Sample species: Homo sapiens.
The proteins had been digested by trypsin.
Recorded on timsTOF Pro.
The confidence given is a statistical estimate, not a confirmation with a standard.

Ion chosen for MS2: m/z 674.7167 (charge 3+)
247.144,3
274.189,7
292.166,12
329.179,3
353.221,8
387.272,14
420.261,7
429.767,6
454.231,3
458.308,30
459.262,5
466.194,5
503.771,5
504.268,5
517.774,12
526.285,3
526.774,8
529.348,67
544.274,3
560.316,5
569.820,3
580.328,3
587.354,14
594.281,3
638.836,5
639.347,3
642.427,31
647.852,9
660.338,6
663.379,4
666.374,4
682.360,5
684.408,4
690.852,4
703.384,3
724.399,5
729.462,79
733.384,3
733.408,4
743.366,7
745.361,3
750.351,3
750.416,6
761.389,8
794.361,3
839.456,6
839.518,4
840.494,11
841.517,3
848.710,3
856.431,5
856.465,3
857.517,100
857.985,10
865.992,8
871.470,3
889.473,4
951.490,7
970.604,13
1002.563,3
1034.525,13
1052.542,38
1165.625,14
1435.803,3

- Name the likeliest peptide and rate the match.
  - YKPVVYSNTIQSLAAIVR (prob. 99%)

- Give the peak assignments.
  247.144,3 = ?
274.189,7 = y2
292.166,12 = b2
329.179,3 = ?
353.221,8 = ?
387.272,14 = y3
420.261,7 = y8-18^2
429.767,6 = ?
454.231,3 = ?
458.308,30 = y4
459.262,5 = PVVY internal
466.194,5 = YSNT internal
503.771,5 = ?
504.268,5 = ?
517.774,12 = b9-18^2
526.285,3 = ?
526.774,8 = b9^2
529.348,67 = y5
544.274,3 = ?
560.316,5 = ?
569.820,3 = ?
580.328,3 = ?
587.354,14 = b5
594.281,3 = ?
638.836,5 = b11-17^2
639.347,3 = ?
642.427,31 = y6
647.852,9 = ?
660.338,6 = PVVYSN internal
663.379,4 = ?
666.374,4 = ?
682.360,5 = ?
684.408,4 = ?
690.852,4 = ?
703.384,3 = ?
724.399,5 = ?
729.462,79 = y7
733.384,3 = b6-17
733.408,4 = ?
743.366,7 = ?
745.361,3 = ?
750.351,3 = ?
750.416,6 = b6
761.389,8 = ?
794.361,3 = ?
839.456,6 = ?
839.518,4 = ?
840.494,11 = y8-17
841.517,3 = ?
848.710,3 = ?
856.431,5 = ?
856.465,3 = ?
857.517,100 = y8
857.985,10 = ?
865.992,8 = y16^2
871.470,3 = ?
889.473,4 = ?
951.490,7 = b8
970.604,13 = y9
1002.563,3 = ?
1034.525,13 = b9-18
1052.542,38 = b9
1165.625,14 = b10
1435.803,3 = ?

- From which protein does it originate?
  Guanine nucleotide-binding protein G(o) subunit alpha (GNAO1, P09471), residues 69 to 86.

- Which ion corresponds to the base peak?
  m/z 857.517 represents y8, namely the last 8 residues (QSLAAIVR), charge 1+.

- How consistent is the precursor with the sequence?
  Compared with the calculated m/z (674.7176), the error amounts to -1.3 ppm.